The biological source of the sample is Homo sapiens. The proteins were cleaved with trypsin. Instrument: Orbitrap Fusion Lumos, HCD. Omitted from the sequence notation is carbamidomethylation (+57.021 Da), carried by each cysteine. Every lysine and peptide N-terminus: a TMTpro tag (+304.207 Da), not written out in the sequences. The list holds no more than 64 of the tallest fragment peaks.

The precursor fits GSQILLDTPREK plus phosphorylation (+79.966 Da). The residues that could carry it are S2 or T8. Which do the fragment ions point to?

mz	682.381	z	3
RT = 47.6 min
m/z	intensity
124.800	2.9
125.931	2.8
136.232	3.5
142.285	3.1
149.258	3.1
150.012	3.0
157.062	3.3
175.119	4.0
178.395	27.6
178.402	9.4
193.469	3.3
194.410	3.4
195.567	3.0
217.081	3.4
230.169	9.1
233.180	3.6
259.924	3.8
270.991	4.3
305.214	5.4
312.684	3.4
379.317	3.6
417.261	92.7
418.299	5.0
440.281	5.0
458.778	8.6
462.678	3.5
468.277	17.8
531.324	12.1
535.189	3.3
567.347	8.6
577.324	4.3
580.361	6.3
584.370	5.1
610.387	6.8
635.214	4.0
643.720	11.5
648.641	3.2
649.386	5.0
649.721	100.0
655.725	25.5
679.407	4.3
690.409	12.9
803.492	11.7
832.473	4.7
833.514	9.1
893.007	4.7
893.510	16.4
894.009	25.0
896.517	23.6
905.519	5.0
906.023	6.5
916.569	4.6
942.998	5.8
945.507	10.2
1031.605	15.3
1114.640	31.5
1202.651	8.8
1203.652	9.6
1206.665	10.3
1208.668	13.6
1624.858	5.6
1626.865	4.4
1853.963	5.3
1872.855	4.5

It sits on T8: GSQILLDT[Phospho]PREK. Ion(s) b4 at 690.409, b5 at 803.492 and b7 at 1031.605: match for T8, no match for S2.

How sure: very strong
Fragment assignments:
parent-H3PO4+++	649.721
y4++	417.261
b8-H3PO4	1114.640
b7	1031.605
b4	690.409
b5	803.492
y4	833.514
y5-H3PO4++	458.778
y2	580.361
intact tag	305.214
b6	916.569
b3	577.324